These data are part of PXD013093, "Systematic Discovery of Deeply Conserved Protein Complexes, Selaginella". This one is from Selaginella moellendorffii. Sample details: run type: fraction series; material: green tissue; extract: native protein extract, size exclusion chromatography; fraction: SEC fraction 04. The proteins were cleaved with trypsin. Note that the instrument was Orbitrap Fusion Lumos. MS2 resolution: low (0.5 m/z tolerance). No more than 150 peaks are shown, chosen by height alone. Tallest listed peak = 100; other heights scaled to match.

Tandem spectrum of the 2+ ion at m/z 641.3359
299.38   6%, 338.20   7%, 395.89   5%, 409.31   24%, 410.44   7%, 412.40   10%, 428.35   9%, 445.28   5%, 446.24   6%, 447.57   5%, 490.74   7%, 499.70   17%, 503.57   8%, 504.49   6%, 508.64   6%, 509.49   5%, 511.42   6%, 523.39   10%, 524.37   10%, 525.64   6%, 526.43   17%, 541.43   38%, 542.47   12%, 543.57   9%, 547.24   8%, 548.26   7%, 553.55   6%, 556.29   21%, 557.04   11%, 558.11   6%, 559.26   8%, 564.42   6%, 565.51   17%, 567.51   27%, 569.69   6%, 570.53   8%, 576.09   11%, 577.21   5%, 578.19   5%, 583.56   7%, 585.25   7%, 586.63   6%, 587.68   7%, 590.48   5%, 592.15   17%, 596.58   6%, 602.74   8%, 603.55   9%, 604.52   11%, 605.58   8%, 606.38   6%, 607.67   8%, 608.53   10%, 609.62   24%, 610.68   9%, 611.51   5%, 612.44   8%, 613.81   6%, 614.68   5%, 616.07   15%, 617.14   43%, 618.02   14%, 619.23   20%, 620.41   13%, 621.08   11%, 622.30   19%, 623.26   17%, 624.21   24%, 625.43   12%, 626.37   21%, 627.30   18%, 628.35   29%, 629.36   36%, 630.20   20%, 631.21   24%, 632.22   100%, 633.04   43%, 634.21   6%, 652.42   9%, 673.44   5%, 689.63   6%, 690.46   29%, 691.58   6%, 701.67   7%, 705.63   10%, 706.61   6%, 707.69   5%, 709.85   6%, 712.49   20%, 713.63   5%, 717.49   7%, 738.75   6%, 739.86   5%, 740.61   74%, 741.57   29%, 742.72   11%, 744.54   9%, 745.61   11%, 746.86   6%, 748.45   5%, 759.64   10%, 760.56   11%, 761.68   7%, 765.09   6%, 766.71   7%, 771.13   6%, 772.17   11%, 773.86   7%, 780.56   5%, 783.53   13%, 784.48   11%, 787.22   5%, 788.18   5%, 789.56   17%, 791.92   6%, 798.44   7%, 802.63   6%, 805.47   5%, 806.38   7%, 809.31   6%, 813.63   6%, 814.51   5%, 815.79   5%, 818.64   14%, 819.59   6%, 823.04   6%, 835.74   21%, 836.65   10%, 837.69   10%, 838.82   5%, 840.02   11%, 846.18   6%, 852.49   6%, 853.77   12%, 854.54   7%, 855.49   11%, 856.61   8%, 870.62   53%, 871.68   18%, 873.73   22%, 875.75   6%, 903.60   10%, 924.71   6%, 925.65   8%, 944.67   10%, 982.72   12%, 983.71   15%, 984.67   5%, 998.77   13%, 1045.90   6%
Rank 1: LGLQSAM[Oxidation]GVAYR [near certain]
Molecular formula: C55H92N16O17S; Calculated monoisotopic mass: 1280.6547 Da; Precursor error: +2.0 ppm; Explained intensity: 19%; Backbone bonds with an ion: 7 of 11; Measured neutral mass: 1280.657 Da; Order not fixed by the main ion series: L1-L3, G8-V9, Y11-R12
Assigned peaks: 632.22 precursor-H2O++, 870.62 y8, 409.31 y3, 873.73 b9, 712.49 y6, 871.68 y8 iso1, 565.51 y5, 783.53 y7, 998.77 y9, 855.49 b9-H2O, 412.40 b4, 944.67 b10, 570.53 b6, 410.44 y3 iso1, 717.49 b7, 338.20 y2, 713.63 y6 iso1